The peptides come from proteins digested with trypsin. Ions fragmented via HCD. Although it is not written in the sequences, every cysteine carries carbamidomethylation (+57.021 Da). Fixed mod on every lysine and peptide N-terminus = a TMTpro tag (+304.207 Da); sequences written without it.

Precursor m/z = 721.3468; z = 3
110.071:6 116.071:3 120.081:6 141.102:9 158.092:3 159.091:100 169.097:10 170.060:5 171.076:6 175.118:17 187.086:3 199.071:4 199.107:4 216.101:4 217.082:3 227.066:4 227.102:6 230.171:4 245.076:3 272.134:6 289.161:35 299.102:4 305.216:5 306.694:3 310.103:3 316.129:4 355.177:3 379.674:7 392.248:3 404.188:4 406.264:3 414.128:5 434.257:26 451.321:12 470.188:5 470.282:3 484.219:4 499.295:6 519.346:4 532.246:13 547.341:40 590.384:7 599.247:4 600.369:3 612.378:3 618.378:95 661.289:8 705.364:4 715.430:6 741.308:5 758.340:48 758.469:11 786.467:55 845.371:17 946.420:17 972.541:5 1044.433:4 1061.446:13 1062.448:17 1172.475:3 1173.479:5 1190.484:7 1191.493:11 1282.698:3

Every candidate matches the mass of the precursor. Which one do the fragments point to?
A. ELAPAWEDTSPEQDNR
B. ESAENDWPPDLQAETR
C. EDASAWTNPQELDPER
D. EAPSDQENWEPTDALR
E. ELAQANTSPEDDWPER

A

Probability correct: 99%
Identified fragments:
175.118,y1
289.161,y2
404.188,y3
532.246,y4
661.289,y5
758.340,y6
379.674,y6++
845.371,y7
946.420,y8
1061.446,y9
1190.484,y10
434.257,b1
547.341,b2
618.378,b3
715.430,b4
786.467,b5
972.541,b6
158.092,y1-NH3
272.134,y2-NH3
741.308,y6-NH3
1172.475,y10-H2O
600.369,b3-H2O
406.264,a1
519.346,a2
590.384,a3
758.469,a5
141.102,AP-CO internal
169.097,AP internal
199.071,DT-H2O internal
199.107,PE-CO internal
217.082,DT internal
227.066,ED-H2O internal
227.102,PE internal
245.076,ED internal
316.129,WE internal
355.177,PAW internal
470.188,PEQD internal
484.219,PAWE internal
599.247,PAWED internal
159.091,W immonium
305.216,whole tag
1062.448,y9 M+1